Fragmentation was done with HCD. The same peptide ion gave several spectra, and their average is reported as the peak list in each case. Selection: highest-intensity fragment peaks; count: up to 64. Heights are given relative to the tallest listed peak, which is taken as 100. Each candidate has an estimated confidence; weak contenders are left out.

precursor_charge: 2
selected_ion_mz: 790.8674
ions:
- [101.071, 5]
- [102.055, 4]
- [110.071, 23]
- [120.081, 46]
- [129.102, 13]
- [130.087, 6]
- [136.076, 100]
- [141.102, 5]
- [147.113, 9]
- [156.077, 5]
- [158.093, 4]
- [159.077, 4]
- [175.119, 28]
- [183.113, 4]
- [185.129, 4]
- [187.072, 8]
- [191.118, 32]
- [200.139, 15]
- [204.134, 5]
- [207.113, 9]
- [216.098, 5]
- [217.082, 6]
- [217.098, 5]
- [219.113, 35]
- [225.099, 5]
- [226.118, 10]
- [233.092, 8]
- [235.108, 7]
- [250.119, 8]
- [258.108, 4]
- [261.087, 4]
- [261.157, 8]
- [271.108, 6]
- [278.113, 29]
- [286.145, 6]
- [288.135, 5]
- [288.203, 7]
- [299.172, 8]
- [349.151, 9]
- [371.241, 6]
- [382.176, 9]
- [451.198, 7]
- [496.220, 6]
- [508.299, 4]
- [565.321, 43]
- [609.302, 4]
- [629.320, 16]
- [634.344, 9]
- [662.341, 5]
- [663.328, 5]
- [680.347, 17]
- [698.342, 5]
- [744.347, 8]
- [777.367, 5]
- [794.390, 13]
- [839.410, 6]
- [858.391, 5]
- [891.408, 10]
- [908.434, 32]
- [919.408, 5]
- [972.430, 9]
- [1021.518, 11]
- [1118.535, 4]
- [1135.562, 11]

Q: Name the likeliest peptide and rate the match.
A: {"FAYNINNN(+0.98)GHM(+15.99)LR": 0.98}

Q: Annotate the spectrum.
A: 110.071 = Imm-H, 120.081 = Imm-F, 136.076 = Imm-Y, 158.093 = y1-NH3, 175.119 = y1, 191.118 = a2, 207.113 = int(AY-CO), 219.113 = b2, 235.108 = int(AY), 250.119 = int(YN-CO), 278.113 = int(YN), 288.203 = y2, 349.151 = int(AYN), 371.241 = y3-CH4SO, 382.176 = b3, 496.220 = b4, 508.299 = y4-CH4SO, 565.321 = y5-CH4SO, 609.302 = b5, 629.320 = y5, 680.347 = y6-CH4SO, 744.347 = y6, 794.390 = y7-CH4SO, 858.391 = y7, 908.434 = y8-CH4SO, 972.430 = y8, 1021.518 = y9-CH4SO, 1135.562 = y10-CH4SO